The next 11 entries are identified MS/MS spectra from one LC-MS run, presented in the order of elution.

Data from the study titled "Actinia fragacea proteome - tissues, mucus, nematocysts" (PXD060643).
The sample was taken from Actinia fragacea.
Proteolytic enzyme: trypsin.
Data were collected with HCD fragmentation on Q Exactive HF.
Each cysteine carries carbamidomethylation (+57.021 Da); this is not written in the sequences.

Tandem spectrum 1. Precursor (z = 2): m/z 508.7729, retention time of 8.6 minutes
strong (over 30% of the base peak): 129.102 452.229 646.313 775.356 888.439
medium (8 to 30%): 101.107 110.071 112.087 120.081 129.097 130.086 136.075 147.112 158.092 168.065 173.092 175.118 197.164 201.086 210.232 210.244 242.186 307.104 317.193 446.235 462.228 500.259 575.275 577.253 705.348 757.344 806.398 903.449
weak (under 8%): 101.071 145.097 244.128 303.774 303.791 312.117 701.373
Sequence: KLEAEEAAR
Estimated confidence: confident
Explained peaks:
101.107  a_1
112.087  immonium R-NH3
158.092  y_1-NH3
173.092  int. EA-CO
175.118  y_1
201.086  int. EA
242.186  b_2
317.193  y_3
446.235  y_4
500.259  precursor-NH3(2+)
575.275  y_5
646.313  y_6
757.344  y_7-H2O
775.356  y_7
888.439  y_8

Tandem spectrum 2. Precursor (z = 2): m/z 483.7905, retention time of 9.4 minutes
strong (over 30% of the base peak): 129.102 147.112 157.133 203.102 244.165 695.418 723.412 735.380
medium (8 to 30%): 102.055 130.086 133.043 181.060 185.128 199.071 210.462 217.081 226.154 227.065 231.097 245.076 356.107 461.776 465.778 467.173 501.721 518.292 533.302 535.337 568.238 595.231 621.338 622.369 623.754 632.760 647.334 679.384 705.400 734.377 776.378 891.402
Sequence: RPLPASTPK
Estimated confidence: confident
Explained peaks:
129.102  y_1-H2O
130.086  y_1-NH3
147.112  y_1
226.154  y_2-H2O
244.165  y_2
535.337  b_5
622.369  b_6
695.418  a_7
705.400  b_7-H2O
723.412  b_7
Likely also present: ALEDEDEENKEK/3 at m/z 483.55, with b_2 185.128, y_4 518.292, y_5 647.334, y_6 776.378, y_7 891.402

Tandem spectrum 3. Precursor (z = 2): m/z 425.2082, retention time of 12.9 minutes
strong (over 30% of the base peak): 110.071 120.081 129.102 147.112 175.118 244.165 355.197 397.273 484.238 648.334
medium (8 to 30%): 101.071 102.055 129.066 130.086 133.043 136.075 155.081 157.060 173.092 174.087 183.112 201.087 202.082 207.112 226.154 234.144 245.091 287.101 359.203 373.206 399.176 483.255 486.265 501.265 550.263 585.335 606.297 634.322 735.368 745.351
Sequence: NSFQEPK
Estimated confidence: confident
Explained peaks:
101.071  immonium Q
102.055  immonium E
120.081  immonium F
129.102  y_1-H2O
130.086  y_1-NH3
147.112  y_1
174.087  a_2
202.082  b_2
226.154  y_2-H2O
244.165  y_2
355.197  y_3-H2O
373.206  y_3
483.255  y_4-H2O
484.238  y_4-NH3
501.265  y_4
648.334  y_5
735.368  y_6

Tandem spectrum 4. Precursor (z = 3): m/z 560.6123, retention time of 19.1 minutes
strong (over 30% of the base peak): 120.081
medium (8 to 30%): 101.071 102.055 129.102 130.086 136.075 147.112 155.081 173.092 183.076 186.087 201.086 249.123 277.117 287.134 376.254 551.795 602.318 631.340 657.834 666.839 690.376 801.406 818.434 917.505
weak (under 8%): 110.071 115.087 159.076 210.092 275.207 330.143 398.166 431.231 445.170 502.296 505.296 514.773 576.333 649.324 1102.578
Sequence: EAFETGQVQNAETKK
Estimated confidence: confident
Explained peaks:
101.071  immonium Q
102.055  a_1
120.081  immonium F
129.102  y_1-H2O
130.086  y_1-NH3
147.112  y_1
159.076  int. TG
173.092  a_2
183.076  b_2-H2O
186.087  int. GQ
201.086  b_2
249.123  int. FE-CO
275.207  y_2
277.117  int. FE
287.134  int. TGQ
330.143  b_3-H2O
376.254  y_3
505.296  y_4
514.773  y_9-NH3(2+)
551.795  y_10(2+)
576.333  y_5
602.318  y_11(2+)
657.834  y_12-H2O(2+)
666.839  y_12(2+)
690.376  y_6
801.406  y_7-NH3
818.434  y_7
917.505  y_8
1102.578  y_10

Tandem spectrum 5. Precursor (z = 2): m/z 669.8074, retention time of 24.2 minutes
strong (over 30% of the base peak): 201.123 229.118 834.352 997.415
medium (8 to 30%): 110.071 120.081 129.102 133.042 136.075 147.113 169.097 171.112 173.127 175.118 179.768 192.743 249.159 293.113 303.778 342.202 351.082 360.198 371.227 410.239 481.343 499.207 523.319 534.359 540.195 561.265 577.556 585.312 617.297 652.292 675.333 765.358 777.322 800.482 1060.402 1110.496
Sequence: VEIYGCQEGQR
Estimated confidence: confident
Explained peaks:
133.042  immonium C(cam)
136.075  immonium Y
175.118  y_1
201.123  a_2
229.118  b_2
342.202  b_3
360.198  y_3
499.207  y_8(2+)
617.297  y_5
777.322  y_6
834.352  y_7
997.415  y_8
1110.496  y_9

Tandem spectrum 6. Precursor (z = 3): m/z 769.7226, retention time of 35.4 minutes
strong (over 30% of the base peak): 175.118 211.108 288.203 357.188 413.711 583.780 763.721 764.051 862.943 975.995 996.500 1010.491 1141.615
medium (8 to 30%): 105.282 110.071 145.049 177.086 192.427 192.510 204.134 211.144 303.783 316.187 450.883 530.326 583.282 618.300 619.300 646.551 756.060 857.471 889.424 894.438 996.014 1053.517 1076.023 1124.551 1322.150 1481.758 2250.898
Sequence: RAEPESRPQDAVNPTELELR
Estimated confidence: fairly confident
Explained peaks:
175.118  y_1
288.203  y_2
357.188  b_3
413.711  b_7(2+)
530.326  y_4
583.282  b_5
583.780  b_10(2+)
619.300  b_11(2+)
763.721  precursor-H2O(3+)
764.051  precursor-NH3(3+)
857.471  y_7
862.943  y_15(2+)
889.424  b_16(2+)
975.995  y_17(2+)
1010.491  b_18(2+)
1141.615  y_10
1481.758  y_13

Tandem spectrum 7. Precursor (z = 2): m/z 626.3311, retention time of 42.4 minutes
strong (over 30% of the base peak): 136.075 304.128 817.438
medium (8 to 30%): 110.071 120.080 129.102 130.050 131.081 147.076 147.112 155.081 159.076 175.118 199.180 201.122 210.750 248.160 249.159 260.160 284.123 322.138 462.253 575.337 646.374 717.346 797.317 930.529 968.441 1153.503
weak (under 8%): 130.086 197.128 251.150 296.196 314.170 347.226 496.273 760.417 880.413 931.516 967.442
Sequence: GTYIGNALDVTK
Estimated confidence: confident
Explained peaks:
129.102  y_1-H2O
130.086  y_1-NH3
131.081  a_2
136.075  immonium Y
147.112  y_1
159.076  b_2
201.122  int. VT
248.160  y_2
304.128  b_3-H2O
322.138  b_3
347.226  y_3
462.253  y_4
575.337  y_5
646.374  y_6
760.417  y_7
817.438  y_8
930.529  y_9

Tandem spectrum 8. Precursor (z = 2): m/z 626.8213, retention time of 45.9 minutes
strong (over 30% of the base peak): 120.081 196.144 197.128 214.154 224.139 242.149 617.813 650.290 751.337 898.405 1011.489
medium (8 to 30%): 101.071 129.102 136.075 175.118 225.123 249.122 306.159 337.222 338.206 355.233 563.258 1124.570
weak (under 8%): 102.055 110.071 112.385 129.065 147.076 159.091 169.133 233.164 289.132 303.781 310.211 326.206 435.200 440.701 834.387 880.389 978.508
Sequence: QLLFTSGAEMR
Estimated confidence: confident
Explained peaks:
101.071  a_1
102.055  immonium E
120.081  immonium F
129.065  int. GA
175.118  y_1
214.154  a_2
224.139  b_2-H2O
225.123  b_2-NH3
242.149  b_2
249.122  int. FT
289.132  y_2-NH3
306.159  y_2
337.222  b_3-H2O
338.206  b_3-NH3
355.233  b_3
435.200  y_3
440.701  y_8-H2O(2+)
563.258  y_5
617.813  precursor-H2O(2+)
650.290  y_6
751.337  y_7
880.389  y_8-H2O
898.405  y_8
1011.489  y_9
1124.570  y_10

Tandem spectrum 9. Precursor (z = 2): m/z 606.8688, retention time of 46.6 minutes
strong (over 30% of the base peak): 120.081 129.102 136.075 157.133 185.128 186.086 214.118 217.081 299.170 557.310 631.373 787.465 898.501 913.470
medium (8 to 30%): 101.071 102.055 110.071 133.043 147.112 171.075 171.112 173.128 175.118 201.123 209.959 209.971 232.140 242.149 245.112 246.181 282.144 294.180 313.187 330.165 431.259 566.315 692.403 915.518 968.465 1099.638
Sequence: IALQGVSLGQVK
Estimated confidence: confident
Explained peaks:
101.071  immonium Q
129.102  y_1-H2O
147.112  y_1
157.133  a_2
185.128  b_2
246.181  y_2
299.170  int. LQG
313.187  int. ALQ
431.259  y_4
631.373  y_6
787.465  y_8
898.501  y_9-NH3
915.518  y_9
1099.638  y_11

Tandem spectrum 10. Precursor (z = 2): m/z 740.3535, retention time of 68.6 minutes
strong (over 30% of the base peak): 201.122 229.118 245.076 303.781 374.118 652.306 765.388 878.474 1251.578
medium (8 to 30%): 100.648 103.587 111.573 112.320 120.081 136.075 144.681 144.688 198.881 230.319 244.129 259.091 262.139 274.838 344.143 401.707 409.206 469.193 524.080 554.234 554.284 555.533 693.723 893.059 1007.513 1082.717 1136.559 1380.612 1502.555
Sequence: VEDEELIGWFDK
Estimated confidence: confident
Explained peaks:
120.081  immonium F
201.122  a_2
229.118  b_2
244.129  y_2-H2O
245.076  int. ED
259.091  int. EE
262.139  y_2
344.143  b_3
374.118  int. EDE
409.206  y_3
652.306  y_5
765.388  y_6
878.474  y_7
1007.513  y_8
1136.559  y_9
1251.578  y_10
1380.612  y_11

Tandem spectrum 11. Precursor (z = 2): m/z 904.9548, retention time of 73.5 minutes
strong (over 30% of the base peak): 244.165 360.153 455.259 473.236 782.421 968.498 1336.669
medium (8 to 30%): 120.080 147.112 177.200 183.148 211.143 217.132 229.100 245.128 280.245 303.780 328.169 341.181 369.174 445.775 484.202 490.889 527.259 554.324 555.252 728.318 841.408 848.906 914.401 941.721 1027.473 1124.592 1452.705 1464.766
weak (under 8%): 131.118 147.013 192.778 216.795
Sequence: IPFDPDGVWPMVPNPK
Estimated confidence: confident
Explained peaks:
120.080  immonium F
147.112  y_1
183.148  a_2
211.143  b_2
217.132  int. PF-CO
229.100  int. PM
244.165  y_2
245.128  int. PF
328.169  int. PMV
341.181  y_3-NH3
360.153  int. PFD
369.174  int. PDGV
455.259  y_4
473.236  b_4
554.324  y_5
555.252  int. PDGVW
782.421  y_7
841.408  b_8
968.498  y_8
1027.473  b_9
1124.592  y_10
1336.669  y_12